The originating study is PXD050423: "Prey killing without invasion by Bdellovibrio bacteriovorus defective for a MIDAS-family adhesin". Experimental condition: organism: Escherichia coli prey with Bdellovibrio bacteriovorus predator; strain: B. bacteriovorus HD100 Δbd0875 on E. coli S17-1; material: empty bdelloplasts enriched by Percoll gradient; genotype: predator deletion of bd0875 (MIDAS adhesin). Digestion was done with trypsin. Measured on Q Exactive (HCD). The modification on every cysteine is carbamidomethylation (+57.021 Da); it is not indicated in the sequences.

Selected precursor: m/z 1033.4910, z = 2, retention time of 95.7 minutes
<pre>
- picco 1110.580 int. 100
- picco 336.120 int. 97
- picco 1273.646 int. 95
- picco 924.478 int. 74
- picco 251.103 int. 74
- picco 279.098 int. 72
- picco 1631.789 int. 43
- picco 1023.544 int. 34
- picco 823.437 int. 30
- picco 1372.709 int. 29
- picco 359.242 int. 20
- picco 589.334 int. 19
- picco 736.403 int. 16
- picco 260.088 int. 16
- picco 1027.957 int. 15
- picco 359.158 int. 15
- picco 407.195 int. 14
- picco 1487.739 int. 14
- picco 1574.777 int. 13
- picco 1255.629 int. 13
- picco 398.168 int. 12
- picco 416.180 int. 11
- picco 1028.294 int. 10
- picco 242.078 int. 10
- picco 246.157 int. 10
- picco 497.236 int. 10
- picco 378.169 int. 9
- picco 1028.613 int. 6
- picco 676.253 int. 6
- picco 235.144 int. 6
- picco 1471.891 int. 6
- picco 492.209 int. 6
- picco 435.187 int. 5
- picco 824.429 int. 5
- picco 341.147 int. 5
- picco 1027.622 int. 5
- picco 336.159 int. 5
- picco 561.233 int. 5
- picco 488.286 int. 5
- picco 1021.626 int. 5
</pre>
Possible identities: {"DYGVGSDVYSVTSFTELAR": 0.99}
Modifications: none; Monoisotopic mass: 2064.9640 Da; Precursor mass error: +1.7 ppm; Share of listed intensity explained: 89%; Backbone bonds with an ion: 16 of 18
Annotation:
<pre>
- picco 1110.580 int. 100 = y10
- picco 336.120 int. 97 = b3
- picco 1273.646 int. 95 = y11
- picco 924.478 int. 74 = y8
- picco 251.103 int. 74 = a2
- picco 279.098 int. 72 = b2
- picco 1631.789 int. 43 = y15
- picco 1023.544 int. 34 = y9
- picco 823.437 int. 30 = y7
- picco 1372.709 int. 29 = y12
- picco 359.242 int. 20 = y3
- picco 589.334 int. 19 = y5
- picco 736.403 int. 16 = y6
- picco 260.088 int. 16 = internal-GSD
- picco 1027.957 int. 15 = ?
- picco 359.158 int. 15 = internal-VGSD
- picco 407.195 int. 14 = a4
- picco 1487.739 int. 14 = y13
- picco 1574.777 int. 13 = y14
- picco 1255.629 int. 13 = y11-H2O
- picco 398.168 int. 12 = ?
- picco 416.180 int. 11 = ?
- picco 1028.294 int. 10 = ?
- picco 242.078 int. 10 = internal-GSD-H2O
- picco 246.157 int. 10 = y2
- picco 497.236 int. 10 = ?
- picco 378.169 int. 9 = internal-DVY
- picco 1028.613 int. 6 = ?
- picco 676.253 int. 6 = b7-H2O
- picco 235.144 int. 6 = ?
- picco 1471.891 int. 6 = ?
- picco 492.209 int. 6 = b5
- picco 435.187 int. 5 = b4
- picco 824.429 int. 5 = ?
- picco 341.147 int. 5 = ?
- picco 1027.622 int. 5 = ?
- picco 336.159 int. 5 = ?
- picco 561.233 int. 5 = b6-H2O
- picco 488.286 int. 5 = y4
- picco 1021.626 int. 5 = ?
</pre>